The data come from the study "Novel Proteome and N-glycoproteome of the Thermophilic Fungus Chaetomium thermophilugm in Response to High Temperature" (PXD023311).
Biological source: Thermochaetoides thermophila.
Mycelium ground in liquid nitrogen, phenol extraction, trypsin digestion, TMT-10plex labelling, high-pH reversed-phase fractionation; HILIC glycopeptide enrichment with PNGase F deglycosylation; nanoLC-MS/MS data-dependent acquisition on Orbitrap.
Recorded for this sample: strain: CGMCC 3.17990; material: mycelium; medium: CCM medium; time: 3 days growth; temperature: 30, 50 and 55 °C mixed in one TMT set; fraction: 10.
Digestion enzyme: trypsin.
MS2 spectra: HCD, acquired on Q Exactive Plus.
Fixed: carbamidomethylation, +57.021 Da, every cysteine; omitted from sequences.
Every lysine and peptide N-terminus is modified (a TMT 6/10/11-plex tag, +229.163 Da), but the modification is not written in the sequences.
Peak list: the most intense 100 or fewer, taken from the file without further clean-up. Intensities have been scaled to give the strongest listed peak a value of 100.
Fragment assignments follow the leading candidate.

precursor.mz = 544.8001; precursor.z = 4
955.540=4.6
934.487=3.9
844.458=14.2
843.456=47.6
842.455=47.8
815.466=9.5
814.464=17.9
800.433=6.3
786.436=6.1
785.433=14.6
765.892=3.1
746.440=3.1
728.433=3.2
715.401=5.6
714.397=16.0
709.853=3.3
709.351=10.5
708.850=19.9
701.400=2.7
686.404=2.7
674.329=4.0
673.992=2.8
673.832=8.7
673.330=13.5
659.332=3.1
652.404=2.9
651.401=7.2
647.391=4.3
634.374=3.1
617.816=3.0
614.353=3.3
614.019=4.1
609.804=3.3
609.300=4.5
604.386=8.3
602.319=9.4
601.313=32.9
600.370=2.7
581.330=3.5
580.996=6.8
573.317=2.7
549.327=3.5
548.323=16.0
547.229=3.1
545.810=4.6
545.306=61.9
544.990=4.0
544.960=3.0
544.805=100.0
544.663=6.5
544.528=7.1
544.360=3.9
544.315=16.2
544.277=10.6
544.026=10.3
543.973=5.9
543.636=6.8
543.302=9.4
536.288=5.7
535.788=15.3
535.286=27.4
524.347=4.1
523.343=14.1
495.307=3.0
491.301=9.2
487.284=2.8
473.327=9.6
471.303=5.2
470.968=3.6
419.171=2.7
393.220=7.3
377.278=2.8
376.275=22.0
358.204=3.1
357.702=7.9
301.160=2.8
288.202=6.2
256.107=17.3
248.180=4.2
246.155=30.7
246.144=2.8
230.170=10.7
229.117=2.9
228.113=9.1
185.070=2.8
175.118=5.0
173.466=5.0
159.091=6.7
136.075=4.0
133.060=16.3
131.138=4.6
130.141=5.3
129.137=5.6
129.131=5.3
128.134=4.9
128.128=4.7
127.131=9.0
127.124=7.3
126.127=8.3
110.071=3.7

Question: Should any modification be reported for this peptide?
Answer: Modifications to report: none.

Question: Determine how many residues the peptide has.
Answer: 16 residues long.

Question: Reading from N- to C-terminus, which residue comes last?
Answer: The residue is lysine (K).

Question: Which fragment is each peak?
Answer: y1 376.275, y2 491.301, y2^2 246.155, y3 548.323, y4 647.391, b9^2 609.300, b10^2 673.330, b11^2 708.850, imm H 110.071, imm Y 136.075, whole tag 230.170, reporter 126.127, reporter 127.124, reporter 127.131, reporter 128.128, reporter 128.134, reporter 129.131, reporter 129.137, reporter 130.141, reporter 131.138, y1 13C 377.278, y3 13C 549.327, b9^2 13C 609.804, b10^2 13C 673.832, b10^2 13C2 674.329, b11^2 13C 709.351, b11^2 13C2 709.853

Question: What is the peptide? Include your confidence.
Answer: TIAYAESHDQALVGDK (confidence 0.90)